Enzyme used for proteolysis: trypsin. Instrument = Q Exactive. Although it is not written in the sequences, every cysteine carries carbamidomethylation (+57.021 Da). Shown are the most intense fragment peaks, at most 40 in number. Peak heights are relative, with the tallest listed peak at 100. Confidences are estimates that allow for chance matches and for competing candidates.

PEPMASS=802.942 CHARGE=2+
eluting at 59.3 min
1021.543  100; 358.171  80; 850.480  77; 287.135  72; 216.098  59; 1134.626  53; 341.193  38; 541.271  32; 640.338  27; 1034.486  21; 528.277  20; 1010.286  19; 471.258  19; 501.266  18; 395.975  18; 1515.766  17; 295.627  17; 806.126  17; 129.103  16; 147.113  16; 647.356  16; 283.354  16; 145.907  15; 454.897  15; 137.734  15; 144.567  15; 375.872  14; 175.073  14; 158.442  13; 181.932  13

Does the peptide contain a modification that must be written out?
No, none.

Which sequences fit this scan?
TNAAILGNPLVAEHGK
Confidence: very high, 99%

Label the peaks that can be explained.
147.113	y1+
341.193	y3+
541.271	y5+
640.338	y6+
850.480	y8+
1021.543	y10+
1134.626	y11+
216.098	b2+
287.135	b3+
358.171	b4+
471.258	b5+
129.103	y1-H2O+

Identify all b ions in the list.
b2, b3, b4 and b5.

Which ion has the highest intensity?
The annotation at m/z 1021.543 is y10+, which stands for the last 10 residues (GNPLVAEHGK), charge 1+.

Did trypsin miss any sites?
None.